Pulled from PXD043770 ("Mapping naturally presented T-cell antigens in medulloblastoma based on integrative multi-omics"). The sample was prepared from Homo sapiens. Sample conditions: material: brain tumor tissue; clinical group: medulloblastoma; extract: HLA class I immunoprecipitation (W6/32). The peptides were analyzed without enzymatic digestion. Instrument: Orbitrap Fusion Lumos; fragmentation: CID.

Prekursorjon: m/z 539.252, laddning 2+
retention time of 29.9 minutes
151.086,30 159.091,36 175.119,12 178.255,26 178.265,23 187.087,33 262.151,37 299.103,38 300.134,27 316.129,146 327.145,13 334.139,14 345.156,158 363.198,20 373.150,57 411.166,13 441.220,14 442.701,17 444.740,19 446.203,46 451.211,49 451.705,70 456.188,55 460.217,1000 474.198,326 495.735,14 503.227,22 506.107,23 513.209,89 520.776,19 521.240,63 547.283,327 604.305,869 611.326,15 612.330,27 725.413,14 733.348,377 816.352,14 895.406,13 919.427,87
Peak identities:
- 175.119: y1
- 262.151: y2
- 363.198: y3
- 547.283: y5
- 604.305: y6
- 733.348: y7
- 919.427: y8
- 460.217: y8(2+)
- 495.735: y9(2+)
- 345.156: b3
- 474.198: b4
- 816.352: b8
- 451.211: y8-18(2+)
- 451.705: y8-17(2+)
- 327.145: b3-18
- 456.188: b4-18
- 513.209: b5-18
- 446.203: a4
- 316.129: int(WE)
- 373.150: int(WEG)
- 159.091: immonium W
Best hit: SAWEGPSTSR [very high, 99%]
Modified residues: none
Elemental formula: C45H68N14O17
Matched intensity: 89%
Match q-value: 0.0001
Source protein: MAGE-like protein 2 (MAGEL2, Q9UJ55)
Species: Homo sapiens
Neutral mass: 1076.489 Da